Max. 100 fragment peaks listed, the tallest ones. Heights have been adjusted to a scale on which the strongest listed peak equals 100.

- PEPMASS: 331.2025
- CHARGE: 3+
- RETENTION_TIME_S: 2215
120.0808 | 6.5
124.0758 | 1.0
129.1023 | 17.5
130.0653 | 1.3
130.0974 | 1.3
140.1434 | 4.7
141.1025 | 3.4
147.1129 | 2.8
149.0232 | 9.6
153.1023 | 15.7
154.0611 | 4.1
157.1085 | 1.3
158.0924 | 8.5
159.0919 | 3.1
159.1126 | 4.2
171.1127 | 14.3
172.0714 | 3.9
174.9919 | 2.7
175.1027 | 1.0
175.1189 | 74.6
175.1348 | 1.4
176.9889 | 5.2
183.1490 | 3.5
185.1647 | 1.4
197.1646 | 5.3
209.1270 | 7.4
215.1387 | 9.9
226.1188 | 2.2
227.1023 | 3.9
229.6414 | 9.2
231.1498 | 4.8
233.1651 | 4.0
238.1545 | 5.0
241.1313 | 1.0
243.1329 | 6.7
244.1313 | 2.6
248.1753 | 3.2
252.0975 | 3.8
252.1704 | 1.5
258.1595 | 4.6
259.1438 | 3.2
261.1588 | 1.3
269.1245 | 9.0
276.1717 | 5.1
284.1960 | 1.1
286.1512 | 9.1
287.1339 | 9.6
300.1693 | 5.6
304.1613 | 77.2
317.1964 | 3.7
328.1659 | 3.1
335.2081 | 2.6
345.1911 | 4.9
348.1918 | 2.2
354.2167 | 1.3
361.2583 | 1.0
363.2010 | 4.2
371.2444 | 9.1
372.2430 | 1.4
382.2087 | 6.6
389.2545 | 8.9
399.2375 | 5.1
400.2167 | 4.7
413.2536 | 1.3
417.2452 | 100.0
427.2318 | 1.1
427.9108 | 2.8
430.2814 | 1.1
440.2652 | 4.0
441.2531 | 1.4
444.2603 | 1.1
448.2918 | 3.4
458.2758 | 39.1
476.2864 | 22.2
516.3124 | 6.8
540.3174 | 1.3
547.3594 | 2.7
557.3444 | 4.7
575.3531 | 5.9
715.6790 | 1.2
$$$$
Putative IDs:
  KFLSVLER | 99%
PTMs: none | Chemical formula: C46H78N12O12 | Precursor error: -0.5 ppm | Intensity explained: 71% | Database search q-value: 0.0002 | Precursor neutral mass: 990.586 Da | Order not shown by the fragments: K1-F2
Annotation: immonium F (120.08); y1-H2O (157.11); y1-NH3 (158.09); y1 (175.12); y3(2+) (209.13); int. LE-CO (215.14); b4-H2O(2+) (229.64); int. FL-CO (233.17); int. LE (243.13); a2 (248.18); b2-H2O (258.16); b2-NH3 (259.14); int. FL (261.16); b2 (276.17); y2-H2O (286.15); y2-NH3 (287.13); y2 (304.16); int. FLS (348.19); a3 (361.26); b3-H2O (371.24); b3 (389.25); y3-H2O (399.24); y3-NH3 (400.22); y3 (417.25); a4 (448.29); b4-H2O (458.28); b4 (476.29); y4 (516.31); a5 (547.36); b5-H2O (557.34); b5 (575.35)

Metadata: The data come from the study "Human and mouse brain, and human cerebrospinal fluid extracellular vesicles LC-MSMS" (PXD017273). Organisms in this study: Homo sapiens and Mus musculus. Sample details: material: cerebrospinal fluid extracellular vesicles; extract: phosphatidylserine affinity capture (MagCapture), in-gel digestion. Peptides were generated by digestion with trypsin. Mass spectrometer Q Exactive HF, fragmentation HCD.